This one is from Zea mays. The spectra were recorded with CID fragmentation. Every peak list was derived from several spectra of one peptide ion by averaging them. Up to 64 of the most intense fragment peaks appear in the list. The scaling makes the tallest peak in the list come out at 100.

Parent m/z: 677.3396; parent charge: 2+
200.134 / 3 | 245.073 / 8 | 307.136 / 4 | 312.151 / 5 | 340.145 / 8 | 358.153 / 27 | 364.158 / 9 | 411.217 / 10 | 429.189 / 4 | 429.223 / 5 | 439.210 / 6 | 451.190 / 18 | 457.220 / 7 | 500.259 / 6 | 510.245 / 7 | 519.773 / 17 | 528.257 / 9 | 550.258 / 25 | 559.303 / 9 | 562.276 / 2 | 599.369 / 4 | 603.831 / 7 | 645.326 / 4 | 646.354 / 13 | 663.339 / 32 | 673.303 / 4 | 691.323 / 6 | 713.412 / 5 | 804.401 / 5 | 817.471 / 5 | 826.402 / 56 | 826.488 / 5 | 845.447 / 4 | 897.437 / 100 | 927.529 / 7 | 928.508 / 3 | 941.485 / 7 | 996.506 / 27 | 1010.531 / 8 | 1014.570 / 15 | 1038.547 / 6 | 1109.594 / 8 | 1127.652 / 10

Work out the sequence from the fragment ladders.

Taking the precursor at m/z 677.3396 with its charge of 2+, we get a neutral mass of 1352.665 Da.

y series (read from the C-terminus; start 19.018, water plus a proton):
y(n) 307.136: +288.118 = an unread stretch
y(n) 364.158: +57.022 = G
y(n) 451.190: +87.032 = S
y(n) 550.258: +99.068 = V
y(n) 663.339: +113.081 = L/I
y(n) 826.402: +163.063 = Y
y(n) 897.437: +71.035 = A
y(n) 996.506: +99.069 = V
y(n) 1109.594: +113.088 = L/I
From the last y ion to the intact peptide (MH+): 244.08 = a gap that fits D + E, or M(+15.99) + P (order open)

b ions read from the N-terminal end; the starting point is a proton (1.007):
b2 245.073: +244.066 = a gap that fits D + E (order open)
b3 358.153: +113.080 = L/I
b4 457.220: +99.067 = V
b5 528.257: +71.037 = A
b6 691.323: +163.066 = Y
b7 804.401: +113.078 = L/I

Sequence with mass gaps: [244.066 Da]LVAYLVSG[288.118 Da]. Leu and Ile weigh the same, so both are written L.

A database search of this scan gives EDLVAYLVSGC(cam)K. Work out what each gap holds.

The gap of 244.066 is ED, calculated 244.070.
The gap of 288.118 is C(cam)K, calculated 288.126.
The whole peptide comes to 1352.665 Da, against 1352.665 measured.

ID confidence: very strong
Fragment ions:
897.437: y8
826.402: y7
663.339: y6
996.506: y9
358.153: b3
550.258: y5
451.190: y4
364.158: y3
528.257: b5
245.073: b2
1109.594: y10
340.145: b3-H2O
510.245: b5-H2O
457.220: b4
500.259: a5
439.210: b4-H2O
691.323: b6
804.401: b7
429.223: a4
307.136: y2
673.303: b6-H2O
645.326: y6-H2O